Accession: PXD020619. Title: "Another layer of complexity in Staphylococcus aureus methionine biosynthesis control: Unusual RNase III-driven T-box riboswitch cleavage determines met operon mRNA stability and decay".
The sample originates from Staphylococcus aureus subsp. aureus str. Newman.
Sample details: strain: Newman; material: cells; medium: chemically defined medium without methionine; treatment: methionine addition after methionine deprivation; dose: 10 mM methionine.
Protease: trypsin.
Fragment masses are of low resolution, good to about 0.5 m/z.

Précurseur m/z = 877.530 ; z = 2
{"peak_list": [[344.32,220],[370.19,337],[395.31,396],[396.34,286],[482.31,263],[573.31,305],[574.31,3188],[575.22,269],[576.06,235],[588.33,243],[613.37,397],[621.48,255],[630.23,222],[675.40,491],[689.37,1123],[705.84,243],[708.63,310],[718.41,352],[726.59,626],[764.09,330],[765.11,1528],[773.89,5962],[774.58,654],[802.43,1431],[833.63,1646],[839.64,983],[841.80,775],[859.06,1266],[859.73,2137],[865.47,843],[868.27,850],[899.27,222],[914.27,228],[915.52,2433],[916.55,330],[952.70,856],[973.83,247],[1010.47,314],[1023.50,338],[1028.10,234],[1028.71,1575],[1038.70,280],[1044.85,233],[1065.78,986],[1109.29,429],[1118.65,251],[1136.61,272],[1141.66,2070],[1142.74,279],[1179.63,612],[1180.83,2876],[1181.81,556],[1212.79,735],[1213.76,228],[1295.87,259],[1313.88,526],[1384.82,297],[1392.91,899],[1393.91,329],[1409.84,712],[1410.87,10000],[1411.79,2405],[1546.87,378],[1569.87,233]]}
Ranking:
1) AK[Label:13C(6)15N(2)]K[Label:13C(6)15N(2)]PTALIILDGFANR[Label:13C(6)15N(4)]: 0.99
Modified residues: a heavy SILAC label on K2, a heavy SILAC label on K3 and a heavy SILAC label on R16 | Theoretical neutral mass: 1753.0461 Da | Explained intensity: 74% | Bond coverage: 12 of 15 | Organism: Staphylococcus aureus | Measured neutral mass: 1753.045 Da | Order taken from the database: A1-K2, G12-F13, A14-N15
Peak labels: {"b3": 344.32, "y3": 370.19, "y5": 574.31, "y5 iso1": 575.22, "b6": 613.37, "y6": 689.37, "b7-18": 708.63, "b7": 726.59, "y14-18(2+)": 765.11, "y14(2+)": 773.89, "y7": 802.43, "b8": 839.64, "prec-18(2+)": 868.27, "y8": 915.52, "y8 iso1": 916.55, "b9": 952.70, "y9": 1028.71, "b10": 1065.78, "y10": 1141.66, "y10 iso1": 1142.74, "b11": 1180.83, "b11 iso1": 1181.81, "y11": 1212.79, "y11 iso1": 1213.76, "y12-18": 1295.87, "y12": 1313.88, "b13": 1384.82, "y13-18": 1392.91, "y13": 1410.87, "y13 iso1": 1411.79, "y14": 1546.87, "b15": 1569.87}